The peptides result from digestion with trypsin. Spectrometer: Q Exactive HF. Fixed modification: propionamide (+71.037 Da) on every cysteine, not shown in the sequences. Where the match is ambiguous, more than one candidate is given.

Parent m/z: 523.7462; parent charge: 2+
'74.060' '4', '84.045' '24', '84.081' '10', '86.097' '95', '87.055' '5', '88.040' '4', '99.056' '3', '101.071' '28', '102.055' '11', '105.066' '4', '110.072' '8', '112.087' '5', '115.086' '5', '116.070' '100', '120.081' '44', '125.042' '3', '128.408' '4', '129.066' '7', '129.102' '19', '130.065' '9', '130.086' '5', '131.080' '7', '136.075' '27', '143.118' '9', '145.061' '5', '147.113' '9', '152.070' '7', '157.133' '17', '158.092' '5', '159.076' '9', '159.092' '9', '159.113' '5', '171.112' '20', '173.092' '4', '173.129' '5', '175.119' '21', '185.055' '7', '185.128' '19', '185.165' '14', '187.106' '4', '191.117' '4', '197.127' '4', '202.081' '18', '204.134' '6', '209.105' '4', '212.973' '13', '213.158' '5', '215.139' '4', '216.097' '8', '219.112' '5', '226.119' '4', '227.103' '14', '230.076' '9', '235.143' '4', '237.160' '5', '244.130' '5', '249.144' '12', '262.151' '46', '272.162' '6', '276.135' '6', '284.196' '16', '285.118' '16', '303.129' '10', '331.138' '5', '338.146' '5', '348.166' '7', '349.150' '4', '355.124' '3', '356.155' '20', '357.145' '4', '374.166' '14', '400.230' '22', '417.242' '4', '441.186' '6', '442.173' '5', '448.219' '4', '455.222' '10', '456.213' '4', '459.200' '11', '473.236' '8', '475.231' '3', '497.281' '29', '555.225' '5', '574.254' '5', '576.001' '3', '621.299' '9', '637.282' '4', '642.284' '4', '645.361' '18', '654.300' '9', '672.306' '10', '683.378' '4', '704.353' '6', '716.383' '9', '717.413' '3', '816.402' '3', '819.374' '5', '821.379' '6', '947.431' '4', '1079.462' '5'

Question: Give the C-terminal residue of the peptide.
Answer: P, that is, proline.

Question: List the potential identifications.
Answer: SNTAVWGSQP
ID confidence: 99%

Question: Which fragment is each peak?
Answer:
116.070 y1
244.130 y2
574.254 y5
202.081 b2
303.129 b3
374.166 b4
473.236 b5
226.119 y2-H2O
227.103 y2-NH3
185.055 b2-NH3
285.118 b3-H2O
356.155 b4-H2O
357.145 b4-NH3
455.222 b5-H2O
456.213 b5-NH3
642.284 b6-NH3
331.138 internal WGS
459.200 internal WGSQ
74.060 Imm-T
84.045 Imm-Q-NH3
87.055 Imm-N
101.071 Imm-Q
159.092 Imm-W

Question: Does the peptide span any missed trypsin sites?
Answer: None present.